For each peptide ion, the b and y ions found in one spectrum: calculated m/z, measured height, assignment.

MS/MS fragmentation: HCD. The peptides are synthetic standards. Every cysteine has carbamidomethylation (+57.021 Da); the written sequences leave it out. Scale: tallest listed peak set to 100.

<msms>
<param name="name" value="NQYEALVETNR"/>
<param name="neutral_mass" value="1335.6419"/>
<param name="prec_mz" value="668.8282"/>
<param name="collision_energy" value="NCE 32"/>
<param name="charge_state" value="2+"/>
<mz>175.119 243.109 289.162 390.210 406.172 519.252 535.215 606.252 618.321 731.405 802.442 931.484 1094.548</mz>
<relInt>10 81 5 20 25 41 5 5 53 43 69 70 100</relInt>
<label>"y(1)" "b(2)" "y(2)" "y(3)" "b(3)" "y(4)" "b(4)" "b(5)" "y(5)" "y(6)" "y(7)" "y(8)" "y(9)"</label>
</msms>

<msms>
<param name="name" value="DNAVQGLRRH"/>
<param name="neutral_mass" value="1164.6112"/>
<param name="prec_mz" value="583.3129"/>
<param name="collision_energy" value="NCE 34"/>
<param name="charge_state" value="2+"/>
<mz>156.077 230.077 301.114 312.178 400.183 468.778 505.778 525.799 854.448</mz>
<relInt>14 33 52 5 10 5 24 100 10</relInt>
<label>"y(1)" "b(2)" "b(3)" "y(2)" "b(4)" "y(8)^2" "b(9)^2" "y(9)^2" "b(8)"</label>
</msms>

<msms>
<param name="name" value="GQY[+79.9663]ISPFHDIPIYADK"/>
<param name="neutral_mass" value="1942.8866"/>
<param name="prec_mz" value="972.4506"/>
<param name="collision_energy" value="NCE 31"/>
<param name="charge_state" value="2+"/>
<mz>147.113 186.087 262.140 333.177 429.117 496.240 542.201 629.233 658.338 701.854 706.377 819.461 879.911 934.488 1010.413 1071.547 1125.440 1218.615 1238.524 1315.668 1402.700 1448.661 1515.784 1611.724</mz>
<relInt>30 19 28 40 86 42 19 13 14 6 100 22 19 14 7 17 36 5 61 53 35 16 5 5</relInt>
<label>"y(1)" "b(2)" "y(2)" "y(3)" "b(3)" "y(4)" "b(4)" "b(5)" "y(11)^2" "y(12)^2" "y(6)" "y(7)" "y(14)^2" "y(8)" "b(8)" "y(9)" "b(9)" "y(10)" "b(10)" "y(11)" "y(12)" "b(12)" "y(13)" "b(13)"</label>
</msms>

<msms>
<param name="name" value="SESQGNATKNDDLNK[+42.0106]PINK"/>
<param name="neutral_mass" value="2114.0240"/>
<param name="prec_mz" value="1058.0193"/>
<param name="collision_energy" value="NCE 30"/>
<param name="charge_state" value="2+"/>
<mz>147.113 217.082 261.156 374.240 471.293 603.237 641.398 674.274 755.441 775.322 822.877 842.437 868.525 906.466 949.982 983.552 1014.503 1098.579 1132.487 1212.622 1247.513 1340.717 1360.598 1441.765 1474.641 1512.802 1644.746</mz>
<relInt>2 9 35 3 100 2 18 7 7 3 8 9 8 2 12 5 2 3 3 8 9 8 3 8 7 2 13</relInt>
<label>"y(1)" "b(2)" "y(2)" "y(3)" "y(4)" "b(6)" "y(5)" "b(7)" "y(6)" "b(8)" "b(15)^2" "y(15)^2" "y(7)" "y(16)^2" "y(17)^2" "y(8)" "y(18)^2" "y(9)" "b(11)" "y(10)" "b(12)" "y(11)" "b(13)" "y(12)" "b(14)" "y(13)" "b(15)"</label>
</msms>

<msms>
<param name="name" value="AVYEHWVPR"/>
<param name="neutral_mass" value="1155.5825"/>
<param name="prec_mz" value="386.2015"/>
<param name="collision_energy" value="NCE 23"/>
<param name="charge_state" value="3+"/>
<mz>171.113 272.172 347.693 371.240 412.214 493.746 543.280 557.319 694.378 823.421</mz>
<relInt>9 5 25 4 5 100 17 11 5 1</relInt>
<label>"b(2)" "y(2)" "y(5)^2" "y(3)" "y(6)^2" "y(7)^2" "y(8)^2" "y(4)" "y(5)" "y(6)"</label>
</msms>

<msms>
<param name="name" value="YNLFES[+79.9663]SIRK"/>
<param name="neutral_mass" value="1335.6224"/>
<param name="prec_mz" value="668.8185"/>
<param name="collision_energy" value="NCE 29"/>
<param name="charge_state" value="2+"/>
<mz>147.113 278.114 303.214 391.198 416.298 473.723 503.330 530.265 587.287 670.328 799.371 946.439 1059.523 1173.566</mz>
<relInt>10 100 6 36 3 4 8 21 13 10 8 27 16 3</relInt>
<label>"y(1)" "b(2)" "y(2)" "b(3)" "y(3)" "y(7)^2" "y(4)" "y(8)^2" "y(9)^2" "y(5)" "y(6)" "y(7)" "y(8)" "y(9)"</label>
</msms>

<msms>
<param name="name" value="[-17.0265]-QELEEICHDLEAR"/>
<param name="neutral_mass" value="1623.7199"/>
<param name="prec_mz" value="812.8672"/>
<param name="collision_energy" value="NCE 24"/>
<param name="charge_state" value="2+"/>
<mz>175.119 246.156 354.166 375.199 483.209 488.283 507.245 571.767 603.310 612.251 636.288 692.830 725.335 740.369 900.399 1013.483 1137.452 1142.526 1250.536 1379.578</mz>
<relInt>18 59 20 19 37 27 22 30 24 49 31 22 16 42 100 41 18 19 11 36</relInt>
<label>"y(1)" "y(2)" "b(3)" "y(3)" "b(4)" "y(4)" "y(8)^2" "y(9)^2" "y(5)" "b(5)" "y(10)^2" "y(11)^2" "b(6)" "y(6)" "y(7)" "y(8)" "b(9)" "y(9)" "b(10)" "b(11)"</label>
</msms>

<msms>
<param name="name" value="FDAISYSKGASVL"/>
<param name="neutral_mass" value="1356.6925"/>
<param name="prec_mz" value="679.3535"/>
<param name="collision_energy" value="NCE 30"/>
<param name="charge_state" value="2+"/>
<mz>132.102 231.170 263.103 334.140 446.261 447.224 534.256 574.356 661.388 697.319 824.451 911.483 969.468 1024.567 1040.505 1095.604 1127.537 1210.631 1226.605</mz>
<relInt>8 7 75 100 1 6 3 10 17 2 17 60 1 10 4 7 9 3 2</relInt>
<label>"y(1)" "y(2)" "b(2)" "b(3)" "y(5)" "b(4)" "b(5)" "y(6)" "y(7)" "b(6)" "y(8)" "y(9)" "b(9)" "y(10)" "b(10)" "y(11)" "b(11)" "y(12)" "b(12)"</label>
</msms>

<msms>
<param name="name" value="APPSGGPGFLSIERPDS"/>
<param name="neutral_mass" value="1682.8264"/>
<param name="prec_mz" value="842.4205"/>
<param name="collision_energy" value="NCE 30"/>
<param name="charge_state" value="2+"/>
<mz>169.097 266.150 318.130 353.182 410.203 467.225 474.231 603.273 609.312 683.859 716.357 758.376 768.367 789.899 803.389 806.902 881.452 916.473 1063.542 1120.563 1217.616 1274.638 1331.659 1418.691 1515.744</mz>
<relInt>24 3 2 4 3 7 4 2 2 2 3 24 2 3 8 100 2 7 2 2 12 7 8 6 46</relInt>
<label>"b(2)" "b(3)" "y(3)" "b(4)" "b(5)" "b(6)" "y(4)" "y(5)" "y(11)^2" "b(14)^2" "y(6)" "y(15)^2" "b(9)" "b(16)^2" "y(7)" "y(16)^2" "b(10)" "y(8)" "y(9)" "y(10)" "y(11)" "y(12)" "y(13)" "y(14)" "y(15)"</label>
</msms>